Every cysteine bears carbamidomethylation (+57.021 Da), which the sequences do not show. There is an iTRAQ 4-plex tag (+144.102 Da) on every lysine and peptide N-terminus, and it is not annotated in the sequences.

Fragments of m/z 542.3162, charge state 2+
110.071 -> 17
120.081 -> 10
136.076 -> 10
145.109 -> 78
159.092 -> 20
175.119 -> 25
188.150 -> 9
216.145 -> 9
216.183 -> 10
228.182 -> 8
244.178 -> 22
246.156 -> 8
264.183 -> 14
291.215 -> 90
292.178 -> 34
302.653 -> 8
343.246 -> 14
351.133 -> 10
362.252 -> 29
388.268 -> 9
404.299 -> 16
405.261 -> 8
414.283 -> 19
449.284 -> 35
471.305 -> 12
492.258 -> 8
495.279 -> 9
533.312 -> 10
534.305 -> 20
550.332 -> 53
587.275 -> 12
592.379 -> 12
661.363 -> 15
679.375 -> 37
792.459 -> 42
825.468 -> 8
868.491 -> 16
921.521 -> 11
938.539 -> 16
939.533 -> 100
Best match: FLETSAK (50%); or FIETSAK (50%)
These differ only by I and L, which have the same mass.
Measured neutral mass: 1082.618 Da
Peak annotations under the best match:
ion	m/z
imm F	120.08
tag ion	145.11
a1	264.18
y1	291.22
b1	292.18
y2	362.25
b2	405.26
y3	449.28
precursor-H2O 2+	533.31
b3	534.31
y4	550.33
y5-H2O	661.36
y5	679.38
y6	792.46

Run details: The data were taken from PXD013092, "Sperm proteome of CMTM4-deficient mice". The sample derives from Mus musculus. Sample conditions: material: sperm; itraq mix: Cmtm4 knockout and wild type. Proteolytic enzyme: trypsin. MS/MS acquired on Q Exactive.